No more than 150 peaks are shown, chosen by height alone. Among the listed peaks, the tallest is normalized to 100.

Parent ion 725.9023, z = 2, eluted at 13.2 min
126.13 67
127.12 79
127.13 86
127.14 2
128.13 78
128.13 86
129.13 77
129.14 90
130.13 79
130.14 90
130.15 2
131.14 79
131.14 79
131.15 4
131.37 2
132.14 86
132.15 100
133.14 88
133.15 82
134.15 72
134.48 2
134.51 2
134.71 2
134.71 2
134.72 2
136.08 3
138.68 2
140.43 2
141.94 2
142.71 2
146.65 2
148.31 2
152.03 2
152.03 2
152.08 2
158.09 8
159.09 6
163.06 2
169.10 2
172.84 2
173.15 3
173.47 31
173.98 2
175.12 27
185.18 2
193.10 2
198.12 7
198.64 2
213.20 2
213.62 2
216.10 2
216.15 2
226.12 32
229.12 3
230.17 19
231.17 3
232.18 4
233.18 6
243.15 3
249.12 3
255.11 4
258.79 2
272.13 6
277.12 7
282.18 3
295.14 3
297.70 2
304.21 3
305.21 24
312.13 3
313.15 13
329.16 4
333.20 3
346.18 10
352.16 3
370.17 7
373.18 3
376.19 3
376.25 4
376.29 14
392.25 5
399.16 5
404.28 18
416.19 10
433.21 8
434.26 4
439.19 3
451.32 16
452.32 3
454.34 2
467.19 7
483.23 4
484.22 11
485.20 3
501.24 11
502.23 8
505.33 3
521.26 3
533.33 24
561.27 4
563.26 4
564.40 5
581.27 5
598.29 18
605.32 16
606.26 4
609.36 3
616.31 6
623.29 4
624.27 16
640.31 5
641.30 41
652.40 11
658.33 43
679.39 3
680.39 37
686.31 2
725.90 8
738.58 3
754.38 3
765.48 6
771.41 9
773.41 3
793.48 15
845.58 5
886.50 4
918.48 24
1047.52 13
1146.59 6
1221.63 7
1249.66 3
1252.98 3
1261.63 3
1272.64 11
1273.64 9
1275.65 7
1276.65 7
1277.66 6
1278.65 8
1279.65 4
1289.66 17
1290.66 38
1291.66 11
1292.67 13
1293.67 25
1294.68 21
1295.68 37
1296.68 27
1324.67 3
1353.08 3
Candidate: [+304.2054]-VEFIPQSGNR
Estimated confidence: secure
PTMs: an iTRAQ 8-plex tag on the N-terminus; Molecular formula: C57[13C]7H103N18[15N]O19; Error: +1.2 ppm; Protein's organism: Saccharomyces cerevisiae; Neutral mass: 1449.790 Da
Explained peaks:
158.09 y1-NH3
175.12 y1
272.13 y2-NH3
305.21 cleaved tag
329.16 y3-NH3
346.18 y3
376.29 a1
404.28 b1
416.19 y4-NH3
433.21 y4
505.33 a2
533.33 b2
561.27 y5
640.31 y6-H2O
641.30 y6-NH3
652.40 a3
658.33 y6
680.39 b3
725.90 precursor++
754.38 y7-NH3
765.48 a4
771.41 y7
793.48 b4
918.48 y8
1047.52 y9

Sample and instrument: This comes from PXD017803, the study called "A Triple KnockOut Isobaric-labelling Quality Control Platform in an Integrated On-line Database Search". Origin (species): Saccharomyces cerevisiae. Yeast digests labelled with TMTpro following the SL-TMT protocol; analysed on Orbitrap Fusion/Fusion Lumos by real-time search SPS-MS3 or high-resolution MS2. Digested with trypsin. The fragments were produced by HCD.